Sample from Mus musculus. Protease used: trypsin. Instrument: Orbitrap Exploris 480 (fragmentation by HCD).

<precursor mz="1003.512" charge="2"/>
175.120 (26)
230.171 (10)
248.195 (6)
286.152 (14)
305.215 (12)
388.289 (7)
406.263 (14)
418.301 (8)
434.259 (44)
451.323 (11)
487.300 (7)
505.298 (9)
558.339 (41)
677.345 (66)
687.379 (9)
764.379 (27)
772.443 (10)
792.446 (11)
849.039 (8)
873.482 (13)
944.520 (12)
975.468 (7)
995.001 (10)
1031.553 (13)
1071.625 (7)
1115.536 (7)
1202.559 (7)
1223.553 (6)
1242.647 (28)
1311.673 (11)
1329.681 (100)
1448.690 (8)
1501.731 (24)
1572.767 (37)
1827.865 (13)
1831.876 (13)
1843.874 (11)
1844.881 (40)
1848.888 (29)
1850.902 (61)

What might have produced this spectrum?
#1 (tmtpro)-EAGDSPNSASVEAALQR (almost certain, 99%)

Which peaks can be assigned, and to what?
y13 1329.681; b4 677.345; b1 434.259; y5 558.339; y16 1572.767; y12 1242.647; b5 764.379; y1 175.120; y15 1501.731; y2-NH3 286.152; a1 406.263; y8 873.482; y10 1031.553; y9 944.520; intact tag 305.215; y13-H2O 1311.673; p-NH3²⁺ 995.001; y6 687.379; b2 505.298; b12 1448.690; b9-H2O 1115.536; y4 487.300; b7 975.468; b10-H2O 1202.559

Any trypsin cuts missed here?
No missed cleavages.

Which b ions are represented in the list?
b1, b2, b4, b5, b7 and b12.